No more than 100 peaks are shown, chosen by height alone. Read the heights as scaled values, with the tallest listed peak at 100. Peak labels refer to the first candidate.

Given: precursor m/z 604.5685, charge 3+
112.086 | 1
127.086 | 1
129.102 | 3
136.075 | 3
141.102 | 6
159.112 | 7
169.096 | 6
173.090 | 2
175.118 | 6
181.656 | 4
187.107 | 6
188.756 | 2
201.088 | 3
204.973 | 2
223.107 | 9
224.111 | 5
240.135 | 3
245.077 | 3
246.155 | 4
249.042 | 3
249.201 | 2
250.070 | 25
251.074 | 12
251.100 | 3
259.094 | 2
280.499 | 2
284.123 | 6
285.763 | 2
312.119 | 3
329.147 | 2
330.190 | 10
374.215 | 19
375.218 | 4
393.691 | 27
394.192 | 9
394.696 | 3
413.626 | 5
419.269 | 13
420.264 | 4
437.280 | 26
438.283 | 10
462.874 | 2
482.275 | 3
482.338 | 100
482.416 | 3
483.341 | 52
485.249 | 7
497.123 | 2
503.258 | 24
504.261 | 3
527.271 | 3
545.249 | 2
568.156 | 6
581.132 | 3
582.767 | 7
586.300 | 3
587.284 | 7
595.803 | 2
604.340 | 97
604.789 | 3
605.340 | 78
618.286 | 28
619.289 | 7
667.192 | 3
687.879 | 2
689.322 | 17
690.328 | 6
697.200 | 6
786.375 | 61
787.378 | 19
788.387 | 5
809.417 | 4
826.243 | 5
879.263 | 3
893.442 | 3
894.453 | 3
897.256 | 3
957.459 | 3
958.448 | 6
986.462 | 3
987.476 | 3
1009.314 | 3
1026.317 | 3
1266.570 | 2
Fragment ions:
175.118 → y1+
246.155 → y2+
374.215 → y4+
503.258 → y5+
618.286 → y6+
689.322 → y7+
786.375 → y8+
393.691 → y8++
986.462 → y10+
187.107 → b2+
497.123 → b5+
568.156 → b6+
697.200 → b7+
826.243 → b8+
1026.317 → b10+
485.249 → y5-H2O+
169.096 → b2-H2O+
240.135 → b3-H2O+
879.263 → b9-H2O+
159.112 → a2+
173.090 → AE-CO internal
201.088 → AE internal
245.077 → DE internal
259.094 → EE internal
284.123 → PAD internal
329.147 → EGAA internal
112.086 → R-NH3 immonium
375.218 → y4+ isotope
394.192 → y8++ isotope
394.696 → y8++ 2nd isotope
504.261 → y5+ isotope
619.289 → y6+ isotope
690.328 → y7+ isotope
787.378 → y8+ isotope
788.387 → y8+ 2nd isotope
Peptide: VSAGEAEEAEPADEGAAR plus an iron(III) ion in place of three protons (+52.911 Da), site not determined (90%)
Taxon: Mycobacterium tuberculosis
Precursor neutral mass: 1810.684 Da

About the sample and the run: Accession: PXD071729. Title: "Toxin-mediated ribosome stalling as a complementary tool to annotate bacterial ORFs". Taxon: Mycobacterium tuberculosis H37Rv. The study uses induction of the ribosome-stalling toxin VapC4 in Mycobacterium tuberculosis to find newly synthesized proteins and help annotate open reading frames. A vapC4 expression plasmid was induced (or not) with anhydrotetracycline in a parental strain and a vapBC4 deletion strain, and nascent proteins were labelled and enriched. For digestion, trypsin was used. Spectra were acquired on Orbitrap Eclipse.